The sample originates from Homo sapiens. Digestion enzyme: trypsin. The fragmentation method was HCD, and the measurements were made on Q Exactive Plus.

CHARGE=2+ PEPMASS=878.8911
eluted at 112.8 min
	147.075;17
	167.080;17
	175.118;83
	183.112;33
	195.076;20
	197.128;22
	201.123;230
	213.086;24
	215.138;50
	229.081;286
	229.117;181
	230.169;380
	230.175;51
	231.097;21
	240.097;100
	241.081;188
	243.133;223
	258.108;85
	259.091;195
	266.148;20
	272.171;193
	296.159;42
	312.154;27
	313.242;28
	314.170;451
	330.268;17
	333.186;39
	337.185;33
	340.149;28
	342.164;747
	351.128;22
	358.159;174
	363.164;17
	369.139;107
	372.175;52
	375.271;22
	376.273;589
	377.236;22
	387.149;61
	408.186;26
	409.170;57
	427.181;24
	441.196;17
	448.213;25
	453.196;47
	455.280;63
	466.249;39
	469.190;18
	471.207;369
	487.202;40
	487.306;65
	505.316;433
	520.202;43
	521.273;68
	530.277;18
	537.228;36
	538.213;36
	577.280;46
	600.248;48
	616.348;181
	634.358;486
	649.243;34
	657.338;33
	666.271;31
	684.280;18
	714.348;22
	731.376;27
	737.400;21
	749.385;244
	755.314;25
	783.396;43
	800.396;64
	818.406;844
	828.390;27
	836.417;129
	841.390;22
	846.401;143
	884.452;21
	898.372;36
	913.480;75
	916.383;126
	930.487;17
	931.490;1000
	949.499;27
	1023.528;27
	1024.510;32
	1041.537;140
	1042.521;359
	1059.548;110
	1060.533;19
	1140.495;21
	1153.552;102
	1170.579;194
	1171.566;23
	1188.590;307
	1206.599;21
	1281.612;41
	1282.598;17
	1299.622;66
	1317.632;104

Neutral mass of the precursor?
M = (m/z − 1.00728) × 2 = 1755.768 Da.

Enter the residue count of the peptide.
12 residues.

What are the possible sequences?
{"(ac)-ADLEEQLS(ph)DEEK(tmt)": "confident"}

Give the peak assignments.
y_1+: 376.273
y_2+: 505.316
y_3+: 634.358
y_4+: 749.385
y_5+: 916.383
b_2+: 229.081
b_3+: 342.164
b_4+: 471.207
b_5+: 600.248
b_7+: 841.390
y_2-H2O+: 487.306
y_3-H2O+: 616.348
y_4-H2O+: 731.376
y_5-H3PO4+: 818.406
y_5-H2O+: 898.372
y_6-H3PO4+: 931.490
y_6-H3PO4++: 466.249
y_7-H3PO4+: 1059.548
y_7-NH3+: 1140.495
y_7-H3PO4++: 530.277
y_8-H3PO4+: 1188.590
y_9-H3PO4+: 1317.632
b_4-H2O+: 453.196
a_3+: 314.170
DL-CO internal: 201.123
LE-CO internal: 215.138
DL internal: 229.117
EE-CO internal: 231.097
EQ-H2O internal: 240.097
EE-H2O internal: 241.081
LE internal: 243.133
EQ internal: 258.108
EE internal: 259.091
DLE-H2O internal: 340.149
DLE internal: 358.159
EEQ-H2O internal: 369.139
LEE internal: 372.175
EEQ internal: 387.149
DLEE internal: 487.202
cleaved tag: 230.169

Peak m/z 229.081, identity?
Ion: b_2+. m/z: 229.081. Corresponds to the first 2 residues (AD), charge 1+.

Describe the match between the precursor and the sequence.
Taking 878.8900 as the calculated m/z, the error equals +1.2 ppm.